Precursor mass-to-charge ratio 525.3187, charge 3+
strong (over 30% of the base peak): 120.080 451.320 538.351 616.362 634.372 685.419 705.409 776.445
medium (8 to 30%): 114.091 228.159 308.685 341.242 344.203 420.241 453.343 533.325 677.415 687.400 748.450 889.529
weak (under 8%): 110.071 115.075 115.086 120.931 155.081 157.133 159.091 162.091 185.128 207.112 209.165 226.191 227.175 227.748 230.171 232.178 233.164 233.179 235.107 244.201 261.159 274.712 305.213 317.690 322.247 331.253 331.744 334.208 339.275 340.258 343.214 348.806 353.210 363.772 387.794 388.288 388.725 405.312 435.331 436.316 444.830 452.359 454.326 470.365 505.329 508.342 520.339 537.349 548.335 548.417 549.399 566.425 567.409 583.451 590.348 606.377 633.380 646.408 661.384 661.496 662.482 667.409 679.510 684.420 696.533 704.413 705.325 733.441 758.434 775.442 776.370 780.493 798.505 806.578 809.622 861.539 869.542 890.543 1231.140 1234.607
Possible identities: {"[TMTpro]-DITAALFSK[TMTpro]": "confident"}
Elemental formula: C60[13C]14H122N12[15N]4O20
Matched intensity: 70%
Backbone bonds with an ion: 8 of 8
Protein: WD and tetratricopeptide repeats protein 1 (WDTC1, Q8N5D0)
Protein positions: 478-486
Species: Homo sapiens
Neutral mass: 1572.934 Da
Order taken from the database: none
Fragment annotation: 120.080 = immonium F; 157.133 = int AL-28; 185.128 = int AL; 207.112 = int FS-28; 233.164 = int LF-28; 235.107 = int FS; 261.159 = int LF; 305.213 = cleaved tag; 334.208 = y3-18^2; 343.214 = y3^2; 420.241 = b1; 451.320 = y1; 505.329 = a2; 520.339 = y2-18; 533.325 = b2; 538.351 = y2; 606.377 = a3; 616.362 = b3-18; 634.372 = b3; 667.409 = y3-18; 677.415 = a4; 685.419 = y3; 687.400 = b4-18; 705.409 = b4; 748.450 = a5; 758.434 = b5-18; 776.445 = b5; 780.493 = y4-18; 798.505 = y4; 861.539 = a6; 869.542 = y5; 889.529 = b6

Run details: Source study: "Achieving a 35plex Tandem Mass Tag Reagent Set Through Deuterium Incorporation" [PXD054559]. Sample source (organism): Homo sapiens. The peptides come from proteins digested with trypsin. Fragmentation was carried out by HCD.